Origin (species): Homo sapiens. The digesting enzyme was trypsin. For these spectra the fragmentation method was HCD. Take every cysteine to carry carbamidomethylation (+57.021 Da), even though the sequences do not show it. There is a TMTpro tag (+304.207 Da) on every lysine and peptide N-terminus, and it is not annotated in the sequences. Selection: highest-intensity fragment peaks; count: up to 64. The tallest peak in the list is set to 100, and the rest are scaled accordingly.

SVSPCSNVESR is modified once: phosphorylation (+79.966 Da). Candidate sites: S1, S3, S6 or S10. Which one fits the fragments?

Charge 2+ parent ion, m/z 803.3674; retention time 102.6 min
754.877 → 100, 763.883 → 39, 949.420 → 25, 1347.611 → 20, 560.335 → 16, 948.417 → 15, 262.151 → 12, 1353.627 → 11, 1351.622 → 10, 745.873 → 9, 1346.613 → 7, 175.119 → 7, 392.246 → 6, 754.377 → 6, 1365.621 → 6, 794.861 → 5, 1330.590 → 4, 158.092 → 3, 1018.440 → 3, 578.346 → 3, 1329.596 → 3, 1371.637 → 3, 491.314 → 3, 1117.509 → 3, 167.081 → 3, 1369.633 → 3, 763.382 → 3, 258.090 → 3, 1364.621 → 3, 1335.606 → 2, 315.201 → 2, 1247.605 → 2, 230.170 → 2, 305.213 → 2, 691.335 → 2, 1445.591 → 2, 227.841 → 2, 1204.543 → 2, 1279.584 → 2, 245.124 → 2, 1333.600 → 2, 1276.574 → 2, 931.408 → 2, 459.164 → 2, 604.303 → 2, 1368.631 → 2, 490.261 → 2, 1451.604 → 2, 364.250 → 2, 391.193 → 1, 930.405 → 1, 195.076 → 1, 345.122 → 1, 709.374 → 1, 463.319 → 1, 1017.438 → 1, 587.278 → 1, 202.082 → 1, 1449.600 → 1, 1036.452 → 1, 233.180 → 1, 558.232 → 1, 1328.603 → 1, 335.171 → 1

Agreement with b1 at 392.246 and b2 at 491.314 is found for S3 but not for S1. Looking at y6 at 691.335 and y8 at 948.417, the match is with S3, not with S6. Modification at S3 explains y2 at 262.151, y6 at 691.335 and y8 at 948.417; modification at S10 does not. The modified site is S3, giving SVS[Phospho]PCSNVESR.

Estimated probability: 0.99
Fragment assignments:
m/z 158.092: y1-NH3
m/z 175.119: y1
m/z 245.124: y2-NH3
m/z 262.151: y2
m/z 305.213: intact tag
m/z 345.122: internal-PCS
m/z 364.250: a1
m/z 391.193: y3
m/z 392.246: b1
m/z 459.164: internal-PCSN
m/z 463.319: a2
m/z 490.261: y4
m/z 491.314: b2
m/z 558.232: internal-PCSNV
m/z 560.335: b3-H3PO4
m/z 587.278: y5-NH3
m/z 604.303: y5
m/z 691.335: y6
m/z 754.377: precursor-H3PO4^2
m/z 930.405: y8-H2O
m/z 948.417: y8
m/z 1017.438: y9-H3PO4